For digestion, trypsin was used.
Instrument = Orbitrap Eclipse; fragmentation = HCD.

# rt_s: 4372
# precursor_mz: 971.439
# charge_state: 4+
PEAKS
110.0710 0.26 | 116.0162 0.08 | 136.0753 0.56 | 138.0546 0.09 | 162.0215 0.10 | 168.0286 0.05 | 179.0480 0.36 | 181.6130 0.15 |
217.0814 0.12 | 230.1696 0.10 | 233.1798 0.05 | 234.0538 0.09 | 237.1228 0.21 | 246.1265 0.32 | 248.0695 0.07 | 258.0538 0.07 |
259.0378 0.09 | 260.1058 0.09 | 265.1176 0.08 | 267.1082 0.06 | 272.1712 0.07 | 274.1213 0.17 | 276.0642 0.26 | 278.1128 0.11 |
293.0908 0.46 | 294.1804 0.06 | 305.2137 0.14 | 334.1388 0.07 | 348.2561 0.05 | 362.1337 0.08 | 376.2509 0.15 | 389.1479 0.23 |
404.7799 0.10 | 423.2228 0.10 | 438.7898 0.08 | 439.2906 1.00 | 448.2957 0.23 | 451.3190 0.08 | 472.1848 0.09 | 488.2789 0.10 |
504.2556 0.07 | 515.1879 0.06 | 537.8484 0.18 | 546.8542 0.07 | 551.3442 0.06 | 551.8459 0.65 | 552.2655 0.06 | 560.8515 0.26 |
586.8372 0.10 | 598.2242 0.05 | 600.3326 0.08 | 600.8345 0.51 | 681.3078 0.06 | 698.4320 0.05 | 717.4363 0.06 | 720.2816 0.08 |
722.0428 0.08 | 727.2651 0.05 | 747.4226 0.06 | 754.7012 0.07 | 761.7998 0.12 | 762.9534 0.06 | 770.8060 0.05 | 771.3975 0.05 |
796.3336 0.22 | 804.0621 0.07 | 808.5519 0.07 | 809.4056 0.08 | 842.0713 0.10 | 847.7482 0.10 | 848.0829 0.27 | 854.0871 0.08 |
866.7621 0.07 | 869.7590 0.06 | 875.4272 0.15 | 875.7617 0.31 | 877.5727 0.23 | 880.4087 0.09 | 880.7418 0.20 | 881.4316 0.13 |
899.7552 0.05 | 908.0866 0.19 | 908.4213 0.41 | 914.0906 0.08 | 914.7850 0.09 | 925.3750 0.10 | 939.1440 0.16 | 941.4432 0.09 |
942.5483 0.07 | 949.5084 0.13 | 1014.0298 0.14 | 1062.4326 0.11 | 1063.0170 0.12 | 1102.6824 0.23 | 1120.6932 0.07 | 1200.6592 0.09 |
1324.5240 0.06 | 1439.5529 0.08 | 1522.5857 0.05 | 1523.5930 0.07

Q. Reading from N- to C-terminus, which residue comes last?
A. C = cysteine.

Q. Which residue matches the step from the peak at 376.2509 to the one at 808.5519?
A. That is a gap of 432.3010, so it matches lysine (K) with a TMTpro tag (residue mass 432.3021).

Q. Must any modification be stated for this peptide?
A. Yes, namely a TMTpro tag on the N-terminus, a TMTpro tag on K2, phosphorylation on S3, carbamidomethylation on C21 and carbamidomethylation on C27.

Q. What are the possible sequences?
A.
* [+304.2071]-AK[+304.2071]S[+79.9663]PQPPVEEEDEHFDDTVVC[+57.0215]LDTYNC[+57.0215] [secure, 99%]

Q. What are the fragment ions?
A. b_3-H3PO4 2+ = 439.29, b_5-H3PO4 2+ = 551.85, immonium Y = 136.08, b_5 2+ = 600.83, y_2 = 293.09, y_1 = 179.05, int. C[+57.0215]L-CO = 246.13, immonium H = 110.07, y_2-NH3 = 276.06, int. C[+57.0215]LD = 389.15, b_5-H3PO4 = 1102.68, b_3-H3PO4 = 877.57, int. TY-CO = 237.12, b_17 3+ iso1 = 880.74, int. C[+57.0215]L = 274.12, b_1 = 376.25, b_13-H3PO4 2+ = 1014.03, tag ion = 305.21, b_12-H3PO4 2+ = 949.51, int. DT = 217.08, b_13 2+ = 1063.02, int. YN = 278.11, b_2 2+ = 404.78, b_16 3+ = 842.07, int. PPVE = 423.22, b_3 2+ = 488.28, b_17 3+ = 880.41, b_5 = 1200.66, int. VC[+57.0215] = 260.11, b_18 3+ = 914.09, int. TY = 265.12, b_14 3+ = 754.70, b_2 = 808.55, int. PPV = 294.18, int. EH = 267.11, int. HFDD = 515.19, b_8 2+ = 747.42, int. PPVEEE = 681.31, int. PPVEE = 552.27, b_9-H3PO4 2+ = 762.95, a_1 = 348.26, b_8-H3PO4 2+ = 698.43

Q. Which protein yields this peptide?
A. Heterogeneous nuclear ribonucleoprotein U (HNRNPU, Q00839), residues 269 to 295.

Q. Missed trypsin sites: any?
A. Cleavage was missed after K2, for a total of 1.

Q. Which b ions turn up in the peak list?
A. b1, b2, b3, b5, b8, b13, b14, b16, b17 and b18.